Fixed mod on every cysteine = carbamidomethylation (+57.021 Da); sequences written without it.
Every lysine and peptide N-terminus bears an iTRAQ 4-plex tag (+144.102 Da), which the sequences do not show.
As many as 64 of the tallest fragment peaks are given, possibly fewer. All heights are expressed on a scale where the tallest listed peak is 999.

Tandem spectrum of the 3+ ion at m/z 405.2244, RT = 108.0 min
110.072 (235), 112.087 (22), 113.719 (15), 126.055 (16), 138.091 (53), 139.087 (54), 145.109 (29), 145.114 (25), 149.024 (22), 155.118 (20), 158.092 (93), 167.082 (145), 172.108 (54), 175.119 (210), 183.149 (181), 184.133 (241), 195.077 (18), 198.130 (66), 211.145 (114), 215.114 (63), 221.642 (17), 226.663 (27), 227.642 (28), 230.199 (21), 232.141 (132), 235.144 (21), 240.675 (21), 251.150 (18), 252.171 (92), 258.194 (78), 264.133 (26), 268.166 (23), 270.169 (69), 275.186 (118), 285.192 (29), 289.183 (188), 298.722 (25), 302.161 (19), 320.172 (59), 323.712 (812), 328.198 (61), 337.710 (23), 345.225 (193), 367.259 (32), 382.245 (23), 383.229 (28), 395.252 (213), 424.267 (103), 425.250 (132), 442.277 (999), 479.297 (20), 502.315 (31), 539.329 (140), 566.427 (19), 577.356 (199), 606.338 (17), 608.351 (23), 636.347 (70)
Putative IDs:
  LHLS(+79.97)PPLGR | 99%
Mods: phosphorylation on S4; Theoretical neutral mass: 1212.6502 Da; Mass error: +1.0 ppm; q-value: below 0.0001; Protein match: Microtubule-associated serine/threonine-protein kinase 2 (Mast2, Q60592); Protein positions: 1316-1324; Protein's organism: Mus musculus
Labelled peaks: y4 (442.277); immonium H (110.072); b2 (395.252); y1 (175.119); b4-98 (577.356); y3 (345.225); b4-98^2 (289.183); PL-28 internal (183.149); y5 (539.329); y2 (232.141); y4-17 (425.250); PL internal (211.145); y4-18 (424.267); y1-17 (158.092); b1 (258.194); y5^2 (270.169); b2^2 (198.130); y2-17 (215.114); y3-17 (328.198); a2 (367.259); tag ion (145.109); y6-98 (608.351); PLG internal (268.166); b5-98^2 (337.710); immonium R-17 (112.087); a1 (230.199); HL internal (251.150); y4^2 (221.642)

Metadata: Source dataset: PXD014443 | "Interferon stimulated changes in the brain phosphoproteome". The sample comes from Mus musculus. Sample conditions: material: primary astrocytes; extract: singly phosphorylated peptides; fraction: 2. Proteins were digested with trypsin. Measurements were performed with Q Exactive as the instrument.